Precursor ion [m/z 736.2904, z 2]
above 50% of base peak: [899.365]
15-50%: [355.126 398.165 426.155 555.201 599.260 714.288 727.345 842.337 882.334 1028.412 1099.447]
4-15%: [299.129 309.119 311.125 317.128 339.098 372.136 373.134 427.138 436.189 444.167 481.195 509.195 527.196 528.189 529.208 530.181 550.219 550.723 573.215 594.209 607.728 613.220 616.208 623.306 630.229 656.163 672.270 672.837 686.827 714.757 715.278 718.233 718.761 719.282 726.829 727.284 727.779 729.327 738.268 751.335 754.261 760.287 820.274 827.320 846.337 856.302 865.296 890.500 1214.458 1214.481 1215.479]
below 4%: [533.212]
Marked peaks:
436.189: y3
599.260: y4
714.288: y5
842.337: y6
899.365: y7
1028.412: y8
1099.447: y9
550.219: y9^2
1214.481: y10
373.134: b3
444.167: b4
573.215: b5
630.229: b6
882.334: y7-NH3
355.126: b3-H2O
426.155: b4-H2O
427.138: b4-NH3
555.201: b5-H2O
613.220: b6-NH3
856.302: b8-NH3
727.284: prec-H2O^2
727.779: prec-NH3^2
550.723: y9^2 M+1
1215.479: y10 M+1
Proposed peptide: EQDAEGQDYC[+57.0215]TR, probability 0.99
Molecular formula: C57H86N18O26S
Matched intensity: 59%
Cleavages seen: 8 of 11
Neutral mass: 1470.566 Da
Order not shown by the fragments: E1-Q2, C10-R12

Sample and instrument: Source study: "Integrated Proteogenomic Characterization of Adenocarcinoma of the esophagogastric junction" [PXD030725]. The biological material was derived from Homo sapiens. The sample: material: esophagogastric junction tissue. The protein sample was treated with trypsin for digestion. Run on autoflex.